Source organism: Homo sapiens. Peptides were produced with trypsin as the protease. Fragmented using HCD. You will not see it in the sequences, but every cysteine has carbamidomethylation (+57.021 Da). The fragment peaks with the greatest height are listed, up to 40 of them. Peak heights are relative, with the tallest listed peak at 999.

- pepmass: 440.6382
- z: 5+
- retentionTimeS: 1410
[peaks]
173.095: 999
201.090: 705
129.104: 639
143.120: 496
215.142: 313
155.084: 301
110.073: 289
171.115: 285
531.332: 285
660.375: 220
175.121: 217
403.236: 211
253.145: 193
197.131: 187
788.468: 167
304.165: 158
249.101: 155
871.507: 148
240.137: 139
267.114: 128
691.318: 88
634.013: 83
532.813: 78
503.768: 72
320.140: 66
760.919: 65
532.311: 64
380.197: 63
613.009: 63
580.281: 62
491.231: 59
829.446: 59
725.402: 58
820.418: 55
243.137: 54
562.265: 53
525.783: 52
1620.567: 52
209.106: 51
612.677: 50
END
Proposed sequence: VAEIEHAEKEKM[Oxidation]KEKVER, very high
Molecular formula: C93H159N27O32S; Calculated mass: 2198.1365 Da; Precursor mass error: +8.2 ppm; Organism: Homo sapiens; Neutral mass: 2198.155 Da; Stretches of unproven order: V1-A2, I4-E5, E8-E10, K11-M12
Explained peaks:
175.121: y1
304.165: y2
403.236: y3
531.332: y4
660.375: y5
788.468: y6
532.311: y8 2+
725.402: y11 2+
760.919: y12 2+
829.446: y13 2+
634.013: y15 3+
171.115: b2
871.507: y7-CH4SO
143.120: a2
380.197: int. IEH
110.073: H immonium
532.813: y8 2+ isotope